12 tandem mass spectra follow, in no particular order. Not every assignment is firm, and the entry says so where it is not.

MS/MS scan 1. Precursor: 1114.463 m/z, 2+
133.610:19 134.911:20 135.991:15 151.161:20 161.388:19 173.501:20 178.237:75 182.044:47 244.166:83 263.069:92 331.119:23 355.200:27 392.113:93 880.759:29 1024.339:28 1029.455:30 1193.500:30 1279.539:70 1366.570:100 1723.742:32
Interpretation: DM[+15.9949]ELDELSSYYENSYEPK
Confidence: 90%
Next best: -
Share of listed intensity explained: 61%
Backbone bonds with an ion: 7 of 17
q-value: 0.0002
Precursor neutral mass: 2226.911 Da
Marked peaks: 244.166 (y2); 263.069 (b2); 355.200 (y3-H2O); 392.113 (b3); 1029.455 (y8); 1279.539 (y10); 1366.570 (y11); 1723.742 (y14)

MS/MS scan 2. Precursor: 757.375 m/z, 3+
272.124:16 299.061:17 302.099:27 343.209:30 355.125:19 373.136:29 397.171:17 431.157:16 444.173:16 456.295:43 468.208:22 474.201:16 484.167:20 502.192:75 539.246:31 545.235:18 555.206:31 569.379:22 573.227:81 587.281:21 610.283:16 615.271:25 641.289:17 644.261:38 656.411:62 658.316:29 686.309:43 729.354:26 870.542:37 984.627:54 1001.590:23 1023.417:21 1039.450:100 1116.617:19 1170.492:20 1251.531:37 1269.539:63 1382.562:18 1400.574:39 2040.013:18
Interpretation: ETPGEHFENLDMITSLLAPR
Confidence: 90%
Next best: -
Share of listed intensity explained: 35%
Backbone bonds with an ion: 8 of 19
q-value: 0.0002
Precursor neutral mass: 2269.103 Da
Marked peaks: 343.209 (y3); 456.295 (y4); 474.201 (internal-NLDM); 569.379 (y5); 656.411 (y6); 870.542 (y8); 1001.590 (y9); 1023.417 (b9-H2O); 1116.617 (y10); 1251.531 (b11-H2O); 1269.539 (b11); 1382.562 (b12-H2O); 1400.574 (b12); 2040.013 (y18)

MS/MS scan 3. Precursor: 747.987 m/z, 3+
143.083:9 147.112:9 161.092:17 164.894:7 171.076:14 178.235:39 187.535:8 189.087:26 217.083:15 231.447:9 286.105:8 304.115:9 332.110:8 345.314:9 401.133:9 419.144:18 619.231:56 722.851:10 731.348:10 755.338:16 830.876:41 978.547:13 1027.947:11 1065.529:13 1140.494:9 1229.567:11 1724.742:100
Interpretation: STDDVSESEYSGSM[+15.9949]RPSTYK
Confidence: 90%
Next best: -
Share of listed intensity explained: 49%
Backbone bonds with an ion: 5 of 19
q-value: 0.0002
Precursor neutral mass: 2240.939 Da
Marked peaks: 147.112 (y1); 161.092 (a2); 171.076 (b2-H2O); 189.087 (b2); 217.083 (internal-TD); 286.105 (b3-H2O); 304.115 (b3); 332.110 (internal-TDD); 401.133 (b4-H2O); 419.144 (b4); 1065.529 (y10-CH4SO); 1724.742 (y15)

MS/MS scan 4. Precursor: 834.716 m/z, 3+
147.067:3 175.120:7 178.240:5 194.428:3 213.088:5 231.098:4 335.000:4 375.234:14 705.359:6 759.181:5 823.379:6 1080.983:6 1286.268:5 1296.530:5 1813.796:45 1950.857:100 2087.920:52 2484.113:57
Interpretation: ETLAHHYEREEEC[+57.0215]LTNDLSR
Confidence: 90%
Next best: -
Share of listed intensity explained: 70%
Backbone bonds with an ion: 7 of 19
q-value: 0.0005
Precursor neutral mass: 2501.126 Da
Marked peaks: 175.120 (y1); 213.088 (b2-H2O); 231.098 (b2); 375.234 (y3); 705.359 (y6); 1813.796 (y14); 1950.857 (y15); 2087.920 (y16)

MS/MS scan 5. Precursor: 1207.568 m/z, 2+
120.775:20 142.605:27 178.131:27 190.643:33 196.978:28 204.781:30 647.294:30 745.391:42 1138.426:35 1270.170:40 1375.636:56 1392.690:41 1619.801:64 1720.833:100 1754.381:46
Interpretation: GSDSAYLTNIQGEFGEHQSFVK
Confidence: 60%
Next best: -
Precursor neutral mass: 2413.121 Da
Marked peaks: 745.391 (y6); 1375.636 (y12-NH3); 1619.801 (y14); 1720.833 (y15)

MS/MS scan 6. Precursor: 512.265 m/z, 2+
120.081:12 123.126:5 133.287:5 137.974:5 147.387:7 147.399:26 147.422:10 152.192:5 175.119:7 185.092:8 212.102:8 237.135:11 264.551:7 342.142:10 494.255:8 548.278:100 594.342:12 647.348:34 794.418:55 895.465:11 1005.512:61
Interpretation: QTFVGSQTR
Confidence: 99%
Next best: -
Share of listed intensity explained: 56%
Backbone bonds with an ion: 5 of 8
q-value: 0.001
Precursor neutral mass: 1022.515 Da
Marked peaks: 120.081 (F immonium); 175.119 (y1); 212.102 (b2-H2O); 548.278 (y5); 647.348 (y6); 794.418 (y7); 895.465 (y8)

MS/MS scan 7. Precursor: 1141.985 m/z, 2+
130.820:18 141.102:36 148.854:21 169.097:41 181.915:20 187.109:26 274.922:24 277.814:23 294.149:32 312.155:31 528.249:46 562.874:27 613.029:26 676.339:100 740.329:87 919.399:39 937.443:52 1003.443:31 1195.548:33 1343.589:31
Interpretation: DVPAPSM[+15.9949]YFEEGGFPDYAM[+15.9949]K
Confidence: 60%
Next best: -
Precursor neutral mass: 2281.955 Da
Marked peaks: 187.109 (a2); 294.149 (y2); 312.155 (b3); 528.249 (y4); 740.329 (y6); 937.443 (y9-CH4SO)

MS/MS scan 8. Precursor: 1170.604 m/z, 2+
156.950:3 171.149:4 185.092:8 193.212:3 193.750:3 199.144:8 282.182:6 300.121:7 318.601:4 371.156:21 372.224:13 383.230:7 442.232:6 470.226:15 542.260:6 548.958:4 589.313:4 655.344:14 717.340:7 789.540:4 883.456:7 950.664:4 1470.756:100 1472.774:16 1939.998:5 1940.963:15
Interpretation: VVTTPSDAVPDVVMIVESEPQK
Confidence: 60%
Next best: -
Precursor neutral mass: 2339.193 Da
Marked peaks: 171.149 (a2); 185.092 (internal-PS); 199.144 (b2); 282.182 (b3-H2O); 300.121 (internal-PSD); 371.156 (internal-PSDA); 372.224 (y3); 383.230 (b4-H2O); 470.226 (internal-PSDAV); 717.340 (y6); 1470.756 (y13); 1939.998 (y18)

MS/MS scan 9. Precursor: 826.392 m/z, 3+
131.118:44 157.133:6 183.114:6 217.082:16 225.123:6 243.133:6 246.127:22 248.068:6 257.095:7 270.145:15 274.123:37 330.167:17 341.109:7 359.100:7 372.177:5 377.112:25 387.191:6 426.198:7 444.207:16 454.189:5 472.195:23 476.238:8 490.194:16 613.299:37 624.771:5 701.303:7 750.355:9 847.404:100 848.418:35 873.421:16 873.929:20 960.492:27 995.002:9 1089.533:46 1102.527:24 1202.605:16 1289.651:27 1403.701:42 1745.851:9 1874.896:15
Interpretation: LC[+57.0215]SEIEGGDINSLELPHHAEEK
Confidence: 99%
Next best: -
Share of listed intensity explained: 77%
Backbone bonds with an ion: 13 of 21
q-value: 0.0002
Precursor neutral mass: 2476.154 Da
Marked peaks: 217.082 (internal-SE); 225.123 (internal-EI-H2O); 243.133 (internal-EI); 246.127 (a2); 274.123 (b2); 330.167 (internal-SEI); 359.100 (internal-C[+57.0215]SE-H2O); 372.177 (internal-EIE); 377.112 (internal-C[+57.0215]SE); 387.191 (y3-H2O); 444.207 (internal-NSLE); 476.238 (y4); 490.194 (b4); 613.299 (y5); 701.303 (internal-PHHAEE); 750.355 (y6); 847.404 (y7); 873.421 (y16++); 873.929 (y16++ isotope); 960.492 (y8); 1089.533 (y9); 1102.527 (y20++); 1202.605 (y10); 1289.651 (y11); 1403.701 (y12); 1745.851 (y16); 1874.896 (y17)

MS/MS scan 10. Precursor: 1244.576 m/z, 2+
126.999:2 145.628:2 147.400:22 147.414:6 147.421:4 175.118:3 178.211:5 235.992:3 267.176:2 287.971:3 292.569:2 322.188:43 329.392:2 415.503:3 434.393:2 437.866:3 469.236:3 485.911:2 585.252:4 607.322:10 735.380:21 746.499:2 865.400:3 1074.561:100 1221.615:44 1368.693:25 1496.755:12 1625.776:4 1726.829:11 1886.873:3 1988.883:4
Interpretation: LGSENTC[+57.0215]TEQFFPLEGAGIDFR
Confidence: 99%
Next best: -
Share of listed intensity explained: 79%
Backbone bonds with an ion: 11 of 21
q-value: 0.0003
Precursor neutral mass: 2487.137 Da
Marked peaks: 175.118 (y1); 322.188 (y2); 585.252 (b6-NH3); 607.322 (y5); 735.380 (y7); 1074.561 (y10); 1221.615 (y11); 1368.693 (y12); 1496.755 (y13); 1625.776 (y14); 1726.829 (y15); 1886.873 (y16)

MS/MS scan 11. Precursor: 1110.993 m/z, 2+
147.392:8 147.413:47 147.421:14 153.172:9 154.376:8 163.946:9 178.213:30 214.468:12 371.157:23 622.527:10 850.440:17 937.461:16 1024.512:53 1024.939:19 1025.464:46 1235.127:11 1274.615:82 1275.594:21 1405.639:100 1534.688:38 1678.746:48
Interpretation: ATPSGEGSEMYSSSSAMTLATR
Confidence: 90%
Next best: -
Share of listed intensity explained: 64%
Backbone bonds with an ion: 8 of 21
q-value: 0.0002
Precursor neutral mass: 2219.971 Da
Marked peaks: 371.157 (internal-PSGE); 850.440 (y8); 937.461 (y9); 1024.512 (y10); 1024.939 (y20++); 1274.615 (y12); 1405.639 (y13); 1534.688 (y14); 1678.746 (y16)

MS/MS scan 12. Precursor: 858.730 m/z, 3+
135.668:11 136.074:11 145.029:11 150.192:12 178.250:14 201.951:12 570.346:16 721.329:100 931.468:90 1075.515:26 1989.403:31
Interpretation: ASSESDNLYGTFNLGSPIPGYDNR
Confidence: 60%
Next best: -
Precursor neutral mass: 2573.168 Da
Marked peaks: 136.074 (Y immonium); 721.329 (y6); 931.468 (y8); 1075.515 (y10)

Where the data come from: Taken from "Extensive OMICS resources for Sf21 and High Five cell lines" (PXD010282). Species listed for the study: Spodoptera frugiperda and Trichoplusia ni. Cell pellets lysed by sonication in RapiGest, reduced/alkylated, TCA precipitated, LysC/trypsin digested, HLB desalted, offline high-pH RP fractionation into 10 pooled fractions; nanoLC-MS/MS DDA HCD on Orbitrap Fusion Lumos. Proteolysis was carried out with trypsin. These are deconvoluted peaks, so an ion of higher charge, the precursor included, can appear at its 1+ m/z.